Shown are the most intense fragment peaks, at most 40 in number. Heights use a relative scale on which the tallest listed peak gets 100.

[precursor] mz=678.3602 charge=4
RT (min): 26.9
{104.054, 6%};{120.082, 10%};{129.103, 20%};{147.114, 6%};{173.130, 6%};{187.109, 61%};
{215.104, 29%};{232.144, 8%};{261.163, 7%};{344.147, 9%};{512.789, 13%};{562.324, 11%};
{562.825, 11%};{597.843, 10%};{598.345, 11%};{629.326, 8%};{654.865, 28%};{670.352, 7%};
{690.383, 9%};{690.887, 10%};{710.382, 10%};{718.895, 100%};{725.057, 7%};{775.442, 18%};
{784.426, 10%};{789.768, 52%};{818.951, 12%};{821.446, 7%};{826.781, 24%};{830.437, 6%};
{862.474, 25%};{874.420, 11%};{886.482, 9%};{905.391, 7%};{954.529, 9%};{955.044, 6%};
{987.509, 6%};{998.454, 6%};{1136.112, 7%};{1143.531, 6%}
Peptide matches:
1) DVEPPHQAISSLGANAVTGLVRHEGR - 0.99
Modifications: none | Monoisotopic mass: 2709.3947 Da | Matched intensity: 73% | Bonds covered: 15 of 25 | Measured neutral mass: 2709.412 Da | Residues whose order the peaks leave open: D1-V2, H6-Q7, T18-E24, G25-R26
Peaks accounted for:
718.895	y14++
187.109	a2
789.768	y23+++
215.104	b2
654.865	y12++
862.474	y17++
775.442	y15++
512.789	y9++
818.951	y16++
562.825	y10++ isotope
874.420	b8
598.345	y11++ isotope
562.324	y10++
597.843	y11++
710.382	y14-NH3++
690.887	y13++ isotope
344.147	b3
690.383	y13++
954.529	y19++
232.144	y2
725.057	y21+++

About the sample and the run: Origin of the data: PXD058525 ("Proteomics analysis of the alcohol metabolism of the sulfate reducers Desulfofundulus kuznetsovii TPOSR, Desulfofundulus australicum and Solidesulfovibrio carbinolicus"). Experimental condition: material: cells; genotype: wild type; treatment: electron donor: ethanol; dose: 20 mM; medium: sulfate basal medium with cobalt and vitamin B12; time: mid-exponential phase. The peptides result from digestion with trypsin. Acquired on Orbitrap Exploris 480 with HCD.